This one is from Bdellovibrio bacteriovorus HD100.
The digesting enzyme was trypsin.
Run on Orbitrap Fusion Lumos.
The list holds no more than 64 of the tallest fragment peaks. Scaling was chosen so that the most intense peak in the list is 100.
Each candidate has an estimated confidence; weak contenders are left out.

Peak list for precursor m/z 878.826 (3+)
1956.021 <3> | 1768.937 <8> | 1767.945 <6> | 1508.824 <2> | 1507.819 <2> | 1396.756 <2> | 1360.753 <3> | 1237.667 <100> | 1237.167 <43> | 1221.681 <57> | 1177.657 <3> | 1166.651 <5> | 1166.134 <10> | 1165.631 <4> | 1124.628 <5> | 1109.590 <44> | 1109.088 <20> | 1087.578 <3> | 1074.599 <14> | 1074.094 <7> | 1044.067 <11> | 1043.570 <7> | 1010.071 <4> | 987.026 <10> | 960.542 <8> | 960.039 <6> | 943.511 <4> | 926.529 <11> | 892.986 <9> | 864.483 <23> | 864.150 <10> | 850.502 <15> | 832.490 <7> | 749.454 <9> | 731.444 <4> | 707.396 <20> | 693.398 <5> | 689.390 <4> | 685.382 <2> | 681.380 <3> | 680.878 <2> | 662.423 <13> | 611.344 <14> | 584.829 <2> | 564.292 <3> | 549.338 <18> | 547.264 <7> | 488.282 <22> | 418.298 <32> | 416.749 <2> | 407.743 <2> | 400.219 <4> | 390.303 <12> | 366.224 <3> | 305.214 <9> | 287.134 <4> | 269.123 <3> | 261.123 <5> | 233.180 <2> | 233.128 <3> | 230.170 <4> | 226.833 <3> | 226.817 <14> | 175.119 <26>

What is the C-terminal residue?
R = arginine.

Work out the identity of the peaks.
1221.681: y11
1109.590: y19²⁺ M+1
418.298: b1
175.119: y1
488.282: y4
1109.088: y19²⁺
707.396: b9²⁺
549.338: b2
850.502: b5
611.344: y11²⁺
1074.599: b16²⁺ M+1
662.423: b3
390.303: a1
1044.067: y18²⁺ M+1
926.529: y8
987.026: y17²⁺
305.214: whole tag
749.454: b4
892.986: y15²⁺
1768.937: y15-NH3 M+1
960.542: b14²⁺ M+1
1043.570: y18²⁺
1074.094: b16²⁺
832.490: b5-H2O
1767.945: y15-NH3
960.039: b14²⁺
261.123: internal PY
1124.628: y10
731.444: b4-H2O
400.219: y3-NH3
943.511: y16²⁺
287.134: y2-NH3
689.390: y12²⁺
564.292: internal PYFR
681.380: y12-NH3²⁺ M+1
1360.753: y12-NH3
1956.021: y17-NH3
233.128: internal PY-CO
1396.756: b9-NH3
1508.824: y13-NH3 M+1
1507.819: y13-NH3
680.878: y12-NH3²⁺

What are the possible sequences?
(tmtpro)-IMISTPYFRPPTPIVEALER
P(correct): 99%

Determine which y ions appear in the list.
y1, y4, y8, y10, y11, y12, y15, y16, y17, y18 and y19.

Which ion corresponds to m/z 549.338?
Peak at m/z 549.338, assigned b2: the first 2 residues (IM), charge 1+.